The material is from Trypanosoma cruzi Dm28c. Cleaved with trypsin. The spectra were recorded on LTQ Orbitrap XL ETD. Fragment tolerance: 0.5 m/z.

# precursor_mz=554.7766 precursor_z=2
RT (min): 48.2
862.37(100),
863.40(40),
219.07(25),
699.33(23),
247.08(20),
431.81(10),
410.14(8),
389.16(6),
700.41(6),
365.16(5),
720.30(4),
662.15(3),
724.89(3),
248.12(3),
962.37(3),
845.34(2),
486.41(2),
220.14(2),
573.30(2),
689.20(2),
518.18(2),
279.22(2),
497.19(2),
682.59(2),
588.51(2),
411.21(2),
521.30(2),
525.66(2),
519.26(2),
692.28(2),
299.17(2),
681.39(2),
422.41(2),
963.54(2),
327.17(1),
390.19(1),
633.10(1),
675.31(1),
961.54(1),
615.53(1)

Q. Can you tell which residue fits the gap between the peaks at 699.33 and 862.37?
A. The gap amounts to 163.04; the matching residue is tyrosine (Y) at residue mass 163.06.

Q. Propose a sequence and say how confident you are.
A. FVYYFGGQK (almost certain, 99%)

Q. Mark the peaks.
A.
mz,ion
389.16,y4
699.33,y6
862.37,y7
431.81,y7++
247.08,b2
410.14,b3
573.30,b4
720.30,b5
962.37,b8
845.34,y7-NH3
219.07,a2
390.19,y4 isotope
411.21,b3 isotope
700.41,y6 isotope
863.40,y7 isotope
963.54,b8 isotope

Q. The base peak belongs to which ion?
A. It is y7 at m/z 862.37: the last 7 residues (YYFGGQK), charge 1+.

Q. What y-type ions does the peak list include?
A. y4, y6 and y7.